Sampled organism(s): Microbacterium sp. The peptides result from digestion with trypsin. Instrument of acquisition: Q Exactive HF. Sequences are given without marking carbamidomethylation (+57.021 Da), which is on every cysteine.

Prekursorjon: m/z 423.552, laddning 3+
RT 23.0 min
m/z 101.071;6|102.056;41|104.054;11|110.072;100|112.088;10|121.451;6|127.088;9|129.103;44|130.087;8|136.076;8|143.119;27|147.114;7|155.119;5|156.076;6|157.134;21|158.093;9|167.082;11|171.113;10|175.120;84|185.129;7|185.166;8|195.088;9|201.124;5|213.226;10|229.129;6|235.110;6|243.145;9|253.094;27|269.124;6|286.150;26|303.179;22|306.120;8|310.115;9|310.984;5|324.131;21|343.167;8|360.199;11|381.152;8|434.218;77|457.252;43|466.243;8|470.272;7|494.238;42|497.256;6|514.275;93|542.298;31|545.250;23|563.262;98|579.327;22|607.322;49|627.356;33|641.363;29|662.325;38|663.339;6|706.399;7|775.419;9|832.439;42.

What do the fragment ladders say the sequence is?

The precursor at m/z 423.552 with charge 3+ has a neutral mass of 1267.634 Da.

In the y series, reading runs from the C-terminus and begins at water plus a proton (19.018):
y1 175.120: +156.102 = R
y2 303.179: +128.059 = Q
y3 434.218: +131.039 = M
y4 563.262: +129.044 = E
y5 662.325: +99.063 = V
y6 775.419: +113.094 = L/I
y7 832.439: +57.020 = G
From: last y ion; to: whole peptide (MH+); difference: 436.20 = a gap, left open

b series (read from the N-terminus; start 1.007, a proton):
b2 185.129: +184.122 = a gap (could be A + L/I, in either order)
b(n) 494.238: +309.109 = a gap, left open
b(n) 607.322: +113.084 = L/I
b(n) 706.399: +99.077 = V

The complement of y 832.439 lies 252.08 from b 185.129: a gap (could be D + H, in either order)

Result: {184.122}{252.08}GLVEMQR, incomplete where a mass is shown. L = Leu or Ile.

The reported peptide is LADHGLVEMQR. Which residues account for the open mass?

184.122 Da is LA, whose residues add up to 184.121.
252.08 Da is DH, whose residues add up to 252.086.
The whole peptide comes to 1267.634 Da, against 1267.634 measured.

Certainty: almost certain
Peak labels: 101.071 is imm. Q; 102.056 is imm. E; 104.054 is imm. M; 110.072 is imm. H; 112.088 is imm. R-NH3; 143.119 is internal GL-CO; 157.134 is a2; 158.093 is y1-NH3; 171.113 is internal GL; 175.120 is y1; 185.129 is b2; 195.088 is internal HG; 253.094 is internal DH; 286.150 is y2-NH3; 303.179 is y2; 310.115 is internal DHG; 324.131 is internal ADH; 381.152 is internal ADHG; 434.218 is y3; 466.243 is a5; 494.238 is b5; 545.250 is y4-H2O; 563.262 is y4; 579.327 is a6; 607.322 is b6; 662.325 is y5; 706.399 is b7; 775.419 is y6; 832.439 is y7
Further peaks fit a co-eluting peptide: KNDLAVLGPNAR (3+), giving 243.145 is b2; 360.199 is y3; 457.252 is y4; 514.275 is y5; 542.298 is b5; 627.356 is y6; 641.363 is b6